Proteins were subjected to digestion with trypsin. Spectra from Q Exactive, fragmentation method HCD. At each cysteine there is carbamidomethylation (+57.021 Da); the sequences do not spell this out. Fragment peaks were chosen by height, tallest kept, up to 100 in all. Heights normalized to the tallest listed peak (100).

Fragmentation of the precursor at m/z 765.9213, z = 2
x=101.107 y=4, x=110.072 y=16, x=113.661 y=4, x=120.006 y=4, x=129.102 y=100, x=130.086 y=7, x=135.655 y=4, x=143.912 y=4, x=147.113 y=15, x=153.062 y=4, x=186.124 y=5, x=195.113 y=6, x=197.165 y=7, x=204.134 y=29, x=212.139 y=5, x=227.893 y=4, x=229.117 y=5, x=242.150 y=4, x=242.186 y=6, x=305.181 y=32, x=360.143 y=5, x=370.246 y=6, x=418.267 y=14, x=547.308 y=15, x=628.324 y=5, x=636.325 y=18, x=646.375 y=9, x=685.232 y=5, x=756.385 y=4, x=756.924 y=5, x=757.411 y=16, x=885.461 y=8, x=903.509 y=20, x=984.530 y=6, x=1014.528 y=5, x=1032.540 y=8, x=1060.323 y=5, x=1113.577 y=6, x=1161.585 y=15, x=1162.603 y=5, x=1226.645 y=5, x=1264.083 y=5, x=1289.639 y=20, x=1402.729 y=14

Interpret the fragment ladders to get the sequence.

The precursor appears at m/z 765.9213 with charge 2+; its neutral mass is 1529.828 Da.

Start at 19.018 (water plus a proton) and follow the y series from the C-terminus:
y1 147.113: +128.095 = K
y2 204.134: +57.021 = G
y3 305.181: +101.047 = T
y4 418.267: +113.086 = L/I
y5 547.308: +129.041 = E
y6 646.375: +99.067 = V
y? 903.509: +257.134 = a mass that would fit A + W, or E + K, or R + T
y? 1032.540: +129.031 = E
y? 1161.585: +129.045 = E
y? 1289.639: +128.054 = Q
y? 1402.729: +113.090 = L/I
Step from the last y ion to MH+: 128.11 = K

b ladder (N-terminus first), start = proton (1.007):
b2 242.186: +241.179 = a mass that would fit K + L/I
b3 370.246: +128.060 = Q
b5 628.324: +258.078 = maybe E + E
b? 885.461: +257.137 = a mass that would fit E + K, or R + T
b? 984.530: +99.069 = V
b? 1113.577: +129.047 = E
b? 1226.645: +113.068 = L/I
Spacing between the final b ion and MH+ minus water: 286.18 = an unassigned stretch

That gives KLQEE{257.137}VELTGK; these steps do not settle the rest. Any L could be I.

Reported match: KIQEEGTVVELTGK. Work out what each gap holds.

GTV accounts for the 257.137 gap (calc. 257.138).
The whole peptide comes to 1529.830 Da, against 1529.828 measured.

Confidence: confident
Peak labels: y1-H2O at 129.102, y3 at 305.181, y2 at 204.134, y9 at 903.509, y12 at 1289.639, y12-H2O++ at 636.325, precursor-NH3++ at 757.411, y11 at 1161.585, y1 at 147.113, y5 at 547.308, y4 at 418.267, y13 at 1402.729, y6 at 646.375, y10 at 1032.540, b8 at 885.461, y1-NH3 at 130.086, b9 at 984.530, b3 at 370.246, b2 at 242.186, b10 at 1113.577, precursor-H2O++ at 756.924, b5 at 628.324, b11 at 1226.645, int(VE) at 229.117, y10-H2O at 1014.528, y2-H2O at 186.124, a1 at 101.107, int(IQ) at 242.150